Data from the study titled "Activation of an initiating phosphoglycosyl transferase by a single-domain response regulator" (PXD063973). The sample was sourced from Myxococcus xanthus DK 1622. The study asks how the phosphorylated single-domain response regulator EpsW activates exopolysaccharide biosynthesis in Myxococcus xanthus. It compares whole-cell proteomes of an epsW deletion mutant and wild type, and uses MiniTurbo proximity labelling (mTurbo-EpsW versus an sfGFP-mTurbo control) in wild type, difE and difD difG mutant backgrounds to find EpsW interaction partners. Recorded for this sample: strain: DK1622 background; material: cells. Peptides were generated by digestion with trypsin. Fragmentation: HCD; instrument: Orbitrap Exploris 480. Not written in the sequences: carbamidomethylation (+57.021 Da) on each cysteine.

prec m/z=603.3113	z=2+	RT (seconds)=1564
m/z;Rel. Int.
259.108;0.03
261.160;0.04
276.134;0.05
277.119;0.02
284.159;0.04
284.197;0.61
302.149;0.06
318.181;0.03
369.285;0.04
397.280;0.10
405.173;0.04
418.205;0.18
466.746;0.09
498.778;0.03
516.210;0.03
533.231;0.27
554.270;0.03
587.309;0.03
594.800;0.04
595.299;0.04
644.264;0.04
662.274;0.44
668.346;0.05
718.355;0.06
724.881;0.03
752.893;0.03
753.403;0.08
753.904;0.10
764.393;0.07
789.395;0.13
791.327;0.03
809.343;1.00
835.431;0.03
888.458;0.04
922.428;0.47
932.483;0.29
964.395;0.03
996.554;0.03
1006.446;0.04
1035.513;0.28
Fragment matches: 809.34 [y7]; 284.20 [b3]; 922.43 [y8]; 662.27 [y6]; 1035.51 [y9]; 533.23 [y5]; 418.21 [y4]; 397.28 [b4]; 369.29 [a4]; 595.30 [precursor-NH3(2+) 13C]; 594.80 [precursor-NH3(2+)]; 261.16 [int LF]; 405.17 [y7(2+)]; 644.26 [y6-H2O]; 259.11 [int FE-H2O]; 516.21 [y5-NH3]; 791.33 [y7-H2O]; 277.12 [int FE]
What it could be:
1. AVLLFEN(+0.98)GDAR (very high)
Calculated monoisotopic mass: 1204.6088 Da; Mass error: -0.6 ppm; Intensity explained: 73%; Bonds covered: 6 of 10; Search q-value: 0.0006; Source protein: DUF6484 domain-containing protein (MXAN_0284, Q1DFK9); Location: 72-82; Measured neutral mass: 1204.608 Da; Order taken from the database: A1-V2, G8-R11